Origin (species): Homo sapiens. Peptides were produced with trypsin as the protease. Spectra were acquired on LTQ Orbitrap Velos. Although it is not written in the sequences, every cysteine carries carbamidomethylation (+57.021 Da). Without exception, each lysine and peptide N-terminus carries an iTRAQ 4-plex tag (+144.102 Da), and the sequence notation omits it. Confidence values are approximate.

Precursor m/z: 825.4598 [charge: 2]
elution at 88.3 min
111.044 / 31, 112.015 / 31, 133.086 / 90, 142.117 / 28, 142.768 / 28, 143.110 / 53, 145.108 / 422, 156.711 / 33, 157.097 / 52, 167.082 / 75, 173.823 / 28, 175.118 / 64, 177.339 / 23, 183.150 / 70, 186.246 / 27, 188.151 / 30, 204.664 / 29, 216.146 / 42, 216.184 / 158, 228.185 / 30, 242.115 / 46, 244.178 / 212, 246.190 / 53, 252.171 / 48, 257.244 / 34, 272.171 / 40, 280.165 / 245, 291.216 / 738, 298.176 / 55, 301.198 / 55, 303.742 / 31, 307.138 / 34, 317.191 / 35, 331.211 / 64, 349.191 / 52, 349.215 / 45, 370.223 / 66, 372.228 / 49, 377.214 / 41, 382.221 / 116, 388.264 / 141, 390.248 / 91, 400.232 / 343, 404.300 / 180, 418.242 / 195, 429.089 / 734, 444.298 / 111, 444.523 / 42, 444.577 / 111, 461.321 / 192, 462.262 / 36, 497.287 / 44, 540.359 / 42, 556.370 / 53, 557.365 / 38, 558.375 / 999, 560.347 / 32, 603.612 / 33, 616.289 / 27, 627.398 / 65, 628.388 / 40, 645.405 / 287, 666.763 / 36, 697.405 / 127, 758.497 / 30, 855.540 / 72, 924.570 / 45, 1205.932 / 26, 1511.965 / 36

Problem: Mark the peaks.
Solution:
y1 +K	291.216
y2 +I	404.300
y3 +G	461.321
y4 +P	558.375
y5 +S	645.405
y6 +L	758.497
y7 +P	855.540
b1 +V	244.178
b2 +S	331.211
b3 +S	418.242
y3-NH3	444.298
y4-H2O	540.359
y5-H2O	627.398
y8-H3PO4	924.570
b3-H2O	400.232
b4-H2O	497.287
b6-H3PO4	697.405
a1	216.184
a3	390.248
int. SPG	242.115
int. SPL-H2O	280.165
int. SPL	298.176
whole tag	145.108

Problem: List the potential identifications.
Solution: VSSPLS(ph)PLSPGIK
Est. probability: 0.99

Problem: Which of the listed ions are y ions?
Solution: y1, y2, y3, y4, y5, y6 and y7.